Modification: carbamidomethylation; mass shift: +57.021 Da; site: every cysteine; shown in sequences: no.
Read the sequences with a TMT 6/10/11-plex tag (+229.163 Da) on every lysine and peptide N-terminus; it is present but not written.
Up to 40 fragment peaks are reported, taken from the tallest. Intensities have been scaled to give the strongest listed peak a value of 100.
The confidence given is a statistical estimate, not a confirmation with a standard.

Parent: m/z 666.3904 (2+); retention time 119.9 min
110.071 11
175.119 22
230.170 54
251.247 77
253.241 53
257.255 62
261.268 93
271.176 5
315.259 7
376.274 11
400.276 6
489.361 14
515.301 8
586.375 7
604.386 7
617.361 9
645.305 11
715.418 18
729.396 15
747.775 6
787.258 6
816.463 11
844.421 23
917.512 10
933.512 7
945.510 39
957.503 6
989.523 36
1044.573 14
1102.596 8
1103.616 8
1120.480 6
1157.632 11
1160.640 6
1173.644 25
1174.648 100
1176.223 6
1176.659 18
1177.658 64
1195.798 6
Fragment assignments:
y1 175.119
y5 617.361
y9 989.523
b2 400.276
b4 586.375
b5 715.418
b6 816.463
b7 945.510
b8 1044.573
y2-NH3 271.176
a1 315.259
a7 917.512
cleaved tag 230.170
Proposed peptide: IGSVETEVLR (0.99)
Formula: C55[13C]4H103N14[15N]O19
Monoisotopic mass: 1330.7659 Da
Mass error: +0.2 ppm
Share of listed intensity explained: 26%
Bond coverage: 8 of 9
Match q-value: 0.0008
Protein match: LIM domain-binding protein 3 (MGAL_10B071137, A0A8B6FJF6)
Protein's organism: Mytilus galloprovincialis
Looks chimeric with: GLDVDDIK (2+, m/z 666.89): y1 376.274, y2 489.361, b3 515.301, y3 604.386, b5 729.396, b6 844.421, y6 933.512, b7 957.503

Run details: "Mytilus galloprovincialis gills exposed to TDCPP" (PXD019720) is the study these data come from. This sample is of Mytilus galloprovincialis origin. Conditions of this sample: run type: fraction series; material: gills; mixed conditions: control, solvent control (acetone) and TDCPP 10 µg/L at 7 and 28 days; extract: high pH reversed-phase peptide fraction; fraction: fraction 3. The protein sample was treated with trypsin for digestion. Run on LTQ Orbitrap Elite.